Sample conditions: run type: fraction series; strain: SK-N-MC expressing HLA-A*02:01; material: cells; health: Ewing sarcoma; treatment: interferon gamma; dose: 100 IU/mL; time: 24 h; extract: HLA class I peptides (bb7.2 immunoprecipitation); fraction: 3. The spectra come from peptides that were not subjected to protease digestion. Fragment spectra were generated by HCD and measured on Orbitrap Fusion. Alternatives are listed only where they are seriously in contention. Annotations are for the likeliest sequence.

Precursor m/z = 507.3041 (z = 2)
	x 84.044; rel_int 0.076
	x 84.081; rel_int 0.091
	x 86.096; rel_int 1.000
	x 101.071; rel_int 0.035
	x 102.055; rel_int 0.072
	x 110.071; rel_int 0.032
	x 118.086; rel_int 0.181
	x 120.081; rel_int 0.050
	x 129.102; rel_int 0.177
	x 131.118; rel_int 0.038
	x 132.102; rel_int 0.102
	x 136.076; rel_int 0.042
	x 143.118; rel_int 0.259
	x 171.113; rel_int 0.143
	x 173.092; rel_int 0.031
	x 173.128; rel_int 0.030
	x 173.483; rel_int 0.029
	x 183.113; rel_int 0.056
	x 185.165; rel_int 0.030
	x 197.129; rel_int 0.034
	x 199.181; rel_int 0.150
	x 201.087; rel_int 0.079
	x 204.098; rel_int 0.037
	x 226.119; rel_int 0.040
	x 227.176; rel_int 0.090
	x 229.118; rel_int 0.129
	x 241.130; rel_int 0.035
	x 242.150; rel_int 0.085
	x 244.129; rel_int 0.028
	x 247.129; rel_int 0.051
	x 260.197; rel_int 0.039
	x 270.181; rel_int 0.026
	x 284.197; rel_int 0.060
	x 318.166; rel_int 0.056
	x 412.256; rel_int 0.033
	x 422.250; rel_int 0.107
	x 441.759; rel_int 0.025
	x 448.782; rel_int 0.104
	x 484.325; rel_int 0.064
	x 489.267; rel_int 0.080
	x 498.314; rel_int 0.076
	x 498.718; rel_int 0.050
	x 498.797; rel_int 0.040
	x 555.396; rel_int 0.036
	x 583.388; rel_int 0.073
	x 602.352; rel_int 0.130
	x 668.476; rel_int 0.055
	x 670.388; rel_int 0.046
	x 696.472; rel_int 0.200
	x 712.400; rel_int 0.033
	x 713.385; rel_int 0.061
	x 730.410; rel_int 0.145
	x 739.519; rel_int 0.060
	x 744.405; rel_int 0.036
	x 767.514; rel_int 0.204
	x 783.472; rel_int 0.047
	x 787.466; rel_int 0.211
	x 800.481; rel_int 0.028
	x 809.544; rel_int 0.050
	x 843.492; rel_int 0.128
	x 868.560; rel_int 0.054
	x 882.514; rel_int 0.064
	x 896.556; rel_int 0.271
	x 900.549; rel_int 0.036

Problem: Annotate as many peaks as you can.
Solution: 84.044: imm(Q-NH3), 84.081: imm(K-NH3), 86.096: imm(L/I), 101.071: imm(Q), 132.102: y1, 143.118: a2, 171.113: b2, 242.150: internal-LQ, 244.129: internal-DK, 260.197: y2, 284.197: b3, 412.256: b4, 422.250: y7^2, 441.759: b8^2, 489.267: y4, 602.352: y5, 712.400: y6-H2O, 713.385: y6-NH3, 730.410: y6, 843.492: y7

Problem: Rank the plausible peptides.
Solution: GLLQINDKI
Conf.: almost certain, 99%
Apparently also in the isolation window: LLTRVIAEV, charge 2, m/z 507.32; its peaks: 118.086: y1, 227.176: b2, 247.129: y2, 318.166: y3, 484.325: b4, 696.472: b6, 767.514: b7, 787.466: y7, 896.556: b8, 900.549: y8